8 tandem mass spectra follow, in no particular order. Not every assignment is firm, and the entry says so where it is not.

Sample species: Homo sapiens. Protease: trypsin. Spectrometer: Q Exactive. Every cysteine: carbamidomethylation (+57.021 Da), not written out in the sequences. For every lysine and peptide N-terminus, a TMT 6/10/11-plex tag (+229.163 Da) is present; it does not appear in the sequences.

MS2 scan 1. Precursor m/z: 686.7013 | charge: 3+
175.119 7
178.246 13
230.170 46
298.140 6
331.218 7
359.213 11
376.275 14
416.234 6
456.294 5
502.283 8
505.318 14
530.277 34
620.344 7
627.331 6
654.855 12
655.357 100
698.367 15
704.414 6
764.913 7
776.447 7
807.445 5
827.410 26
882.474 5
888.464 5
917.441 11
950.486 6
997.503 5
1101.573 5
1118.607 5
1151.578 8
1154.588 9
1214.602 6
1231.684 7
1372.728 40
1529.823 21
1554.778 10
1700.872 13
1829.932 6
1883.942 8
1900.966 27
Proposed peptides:
1) EGNPAEINVERDEK: 0.99
Formula: C81[13C]8H146N22[15N]2O31
Monoisotopic mass: 2057.0795 Da
Matched intensity: 42%
Precursor neutral mass: 2057.082 Da
Interpreted peaks:
- tag ion, 230.170
- internal-PAE, 298.140
- a1, 331.218
- b1, 359.213
- y1, 376.275
- b2, 416.234
- a3, 502.283
- y2, 505.318
- b3, 530.277
- y3, 620.344
- b4, 627.331
- b5, 698.367
- y11^2+, 764.913
- y4, 776.447
- b6, 827.410
- y5-NH3, 888.464
- y7-NH3, 1101.573
- y7, 1118.607
- y8, 1231.684

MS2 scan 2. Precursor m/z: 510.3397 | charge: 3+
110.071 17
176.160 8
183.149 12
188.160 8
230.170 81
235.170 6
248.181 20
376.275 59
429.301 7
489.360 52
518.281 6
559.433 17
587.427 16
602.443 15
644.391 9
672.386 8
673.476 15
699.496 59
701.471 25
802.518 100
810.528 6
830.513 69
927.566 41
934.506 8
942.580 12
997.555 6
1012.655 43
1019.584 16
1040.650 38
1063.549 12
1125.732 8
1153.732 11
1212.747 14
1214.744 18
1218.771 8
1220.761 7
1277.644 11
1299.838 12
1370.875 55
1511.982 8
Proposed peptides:
1) KNEPIIK: 0.98
Formula: C62[13C]12H128N13[15N]3O17
Monoisotopic mass: 1527.9957 Da
Matched intensity: 71%
Precursor neutral mass: 1527.997 Da
Interpreted peaks:
- tag ion, 230.170
- y1, 376.275
- y2, 489.360
- a1, 559.433
- b1, 587.427
- y3, 602.443
- a2, 673.476
- y4, 699.496
- b2, 701.471
- a3, 802.518
- y5-H2O, 810.528
- b3, 830.513
- b4, 927.566
- y6, 942.580
- a5, 1012.655
- b5, 1040.650
- a6, 1125.732
- b6, 1153.732

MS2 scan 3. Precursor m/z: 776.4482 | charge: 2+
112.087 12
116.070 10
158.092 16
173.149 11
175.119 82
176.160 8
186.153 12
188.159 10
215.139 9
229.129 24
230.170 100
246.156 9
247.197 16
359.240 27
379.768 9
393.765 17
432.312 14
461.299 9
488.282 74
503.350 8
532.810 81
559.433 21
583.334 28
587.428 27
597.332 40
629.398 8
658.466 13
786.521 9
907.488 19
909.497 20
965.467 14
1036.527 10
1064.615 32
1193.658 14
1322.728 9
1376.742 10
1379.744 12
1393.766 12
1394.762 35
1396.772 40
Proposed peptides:
1) AKNYEEALR: 0.50
2) KANYEEALR: 0.35
The peaks leave doubt about the order of one residue pair.
Precursor neutral mass: 1550.882 Da
Interpreted peaks (top candidate):
- R-NH3 immonium, 112.087
- y1-NH3, 158.092
- y1, 175.119
- tag ion, 230.170
- y3, 359.240
- y4, 488.282
- b5^2+, 532.810
- b6^2+, 597.332
- b2, 658.466
- b5, 1064.615
- b6, 1193.658

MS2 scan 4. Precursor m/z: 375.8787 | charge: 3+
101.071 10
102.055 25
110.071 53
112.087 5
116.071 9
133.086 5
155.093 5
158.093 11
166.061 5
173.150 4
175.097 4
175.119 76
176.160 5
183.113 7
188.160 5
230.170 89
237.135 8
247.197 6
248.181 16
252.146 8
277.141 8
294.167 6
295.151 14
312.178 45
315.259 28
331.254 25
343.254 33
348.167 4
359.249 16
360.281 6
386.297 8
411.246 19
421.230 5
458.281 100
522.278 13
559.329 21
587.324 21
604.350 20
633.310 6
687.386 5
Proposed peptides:
1) IDEQVHR: 0.99
Formula: C45[13C]4H81N14[15N]O15
Monoisotopic mass: 1124.6141 Da
Matched intensity: 76%
Precursor neutral mass: 1124.614 Da
Interpreted peaks:
- Q immonium, 101.071
- E immonium, 102.055
- H immonium, 110.071
- R-NH3 immonium, 112.087
- y1-NH3, 158.093
- y1, 175.119
- tag ion, 230.170
- internal-VH, 237.135
- y2-H2O, 294.167
- y2-NH3, 295.151
- y2, 312.178
- a1, 315.259
- b1, 343.254
- y3, 411.246
- b2, 458.281
- y4-NH3, 522.278
- a3, 559.329
- b3, 587.324

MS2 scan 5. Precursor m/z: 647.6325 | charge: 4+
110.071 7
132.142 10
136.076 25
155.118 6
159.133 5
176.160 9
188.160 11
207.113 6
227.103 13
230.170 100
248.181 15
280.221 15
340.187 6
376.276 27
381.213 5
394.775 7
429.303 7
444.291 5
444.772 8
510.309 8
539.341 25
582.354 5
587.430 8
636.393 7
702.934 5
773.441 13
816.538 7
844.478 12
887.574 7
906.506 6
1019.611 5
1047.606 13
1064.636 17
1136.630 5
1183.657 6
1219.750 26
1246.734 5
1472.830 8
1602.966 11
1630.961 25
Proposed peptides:
1) KQTACKPEIAYAYK: 0.99
Formula: C107[13C]16H199N23[15N]4O30S
Monoisotopic mass: 2586.5015 Da
Matched intensity: 58%
Precursor neutral mass: 2586.501 Da
Interpreted peaks:
- Y immonium, 136.076
- tag ion, 230.170
- internal-PEI, 340.187
- y1, 376.276
- b4^2+, 444.291
- y2, 539.341
- b1, 587.430
- b6^2+, 702.934
- y4, 773.441
- b3, 816.538
- y5, 844.478
- b4, 887.574
- a5, 1019.611
- b5, 1047.606
- y8, 1183.657
- a8, 1602.966
- b8, 1630.961

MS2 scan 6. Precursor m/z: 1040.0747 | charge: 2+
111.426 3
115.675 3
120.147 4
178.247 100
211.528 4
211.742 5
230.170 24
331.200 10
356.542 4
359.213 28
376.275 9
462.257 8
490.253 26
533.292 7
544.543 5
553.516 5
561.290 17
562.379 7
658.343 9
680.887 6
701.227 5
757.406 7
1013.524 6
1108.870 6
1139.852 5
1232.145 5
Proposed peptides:
1) EMAPVPGTTTTTTSVK: 0.90
Formula: C84[13C]8H157N19[15N]2O30S
Monoisotopic mass: 2078.1335 Da
Matched intensity: 45%
Precursor neutral mass: 2078.135 Da
Interpreted peaks:
- tag ion, 230.170
- b1, 359.213
- y1, 376.275
- a2, 462.257
- b2, 490.253
- a3, 533.292
- b3, 561.290
- y3, 562.379
- b4, 658.343
- b5, 757.406

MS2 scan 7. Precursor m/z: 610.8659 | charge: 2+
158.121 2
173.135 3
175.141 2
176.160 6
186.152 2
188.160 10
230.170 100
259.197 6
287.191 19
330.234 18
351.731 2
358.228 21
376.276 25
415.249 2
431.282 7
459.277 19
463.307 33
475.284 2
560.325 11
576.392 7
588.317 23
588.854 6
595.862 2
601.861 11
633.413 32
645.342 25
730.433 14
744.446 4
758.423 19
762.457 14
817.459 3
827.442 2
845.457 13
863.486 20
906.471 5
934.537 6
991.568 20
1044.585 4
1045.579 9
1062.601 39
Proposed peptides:
1) GATEGLSK: 0.99
Formula: C47[13C]8H95N11[15N]2O17
Monoisotopic mass: 1219.7178 Da
Matched intensity: 76%
Precursor neutral mass: 1219.717 Da
Interpreted peaks:
- tag ion, 230.170
- a1, 259.197
- b1, 287.191
- a2, 330.234
- b2, 358.228
- y1, 376.276
- a3, 431.282
- b3, 459.277
- y2, 463.307
- a4, 560.325
- y3, 576.392
- b4, 588.317
- p-H2O^2+, 601.861
- y4, 633.413
- b5, 645.342
- a6, 730.433
- y5-H2O, 744.446
- b6, 758.423
- y5, 762.457
- a7, 817.459
- b7-H2O, 827.442
- b7, 845.457
- y7, 934.537

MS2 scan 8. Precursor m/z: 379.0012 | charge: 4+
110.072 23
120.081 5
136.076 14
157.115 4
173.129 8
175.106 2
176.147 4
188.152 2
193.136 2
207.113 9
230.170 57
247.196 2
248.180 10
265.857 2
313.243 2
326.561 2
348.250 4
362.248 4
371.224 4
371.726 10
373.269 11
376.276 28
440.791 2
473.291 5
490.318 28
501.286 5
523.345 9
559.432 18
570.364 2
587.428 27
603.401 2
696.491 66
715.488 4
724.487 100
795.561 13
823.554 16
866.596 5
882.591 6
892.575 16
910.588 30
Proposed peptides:
1) KHVSLNK: 0.99
Formula: C60[13C]12H124N15[15N]3O16
Monoisotopic mass: 1511.9756 Da
Matched intensity: 77%
Precursor neutral mass: 1511.976 Da
Interpreted peaks:
- H immonium, 110.072
- tag ion, 230.170
- y1, 376.276
- y2-NH3, 473.291
- y2, 490.318
- a1, 559.432
- b1, 587.428
- y3, 603.401
- a2, 696.491
- b2, 724.487
- a3, 795.561
- b3, 823.554
- a4, 882.591
- b4-H2O, 892.575
- b4, 910.588